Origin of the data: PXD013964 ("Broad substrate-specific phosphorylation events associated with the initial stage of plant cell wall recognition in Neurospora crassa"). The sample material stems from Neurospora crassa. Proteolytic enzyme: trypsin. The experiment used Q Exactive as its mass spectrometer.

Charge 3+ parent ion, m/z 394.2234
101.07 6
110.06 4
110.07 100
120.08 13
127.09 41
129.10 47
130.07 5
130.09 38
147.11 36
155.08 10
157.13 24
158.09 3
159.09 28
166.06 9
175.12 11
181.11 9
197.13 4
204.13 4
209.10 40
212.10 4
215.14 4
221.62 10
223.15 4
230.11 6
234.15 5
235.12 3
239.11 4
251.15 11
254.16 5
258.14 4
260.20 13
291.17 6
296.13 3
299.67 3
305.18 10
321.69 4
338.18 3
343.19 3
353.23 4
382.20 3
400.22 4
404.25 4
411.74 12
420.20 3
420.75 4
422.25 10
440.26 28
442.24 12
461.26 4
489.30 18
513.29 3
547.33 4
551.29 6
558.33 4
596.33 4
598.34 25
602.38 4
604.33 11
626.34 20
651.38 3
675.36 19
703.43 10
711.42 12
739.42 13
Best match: RPVSWIHASK
Confidence: secure
Calculated mass: 1179.6513 Da
Intensity explained: 59%
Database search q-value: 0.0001
From protein: nitric oxide dioxygenase (NCU10051, Q7S074)
Location: 349-358
Organism: Neurospora crassa
Neutral mass: 1179.648 Da
Residues the ladder does not order: R1-P2
Matched peaks:
immonium H: 110.07
y1-H2O+: 129.10
y1-NH3+: 130.09
y1+: 147.11
immonium W: 159.09
internal-HA-CO: 181.11
internal-PV: 197.13
internal-HA: 209.10
y4++: 221.62
internal-IH-CO: 223.15
y2+: 234.15
internal-IH: 251.15
b2+: 254.16
internal-HAS: 296.13
y3+: 305.18
b3+: 353.23
b4-H2O+: 422.25
b4+: 440.26
y4+: 442.24
a5+: 598.34
b5+: 626.34
b6+: 739.42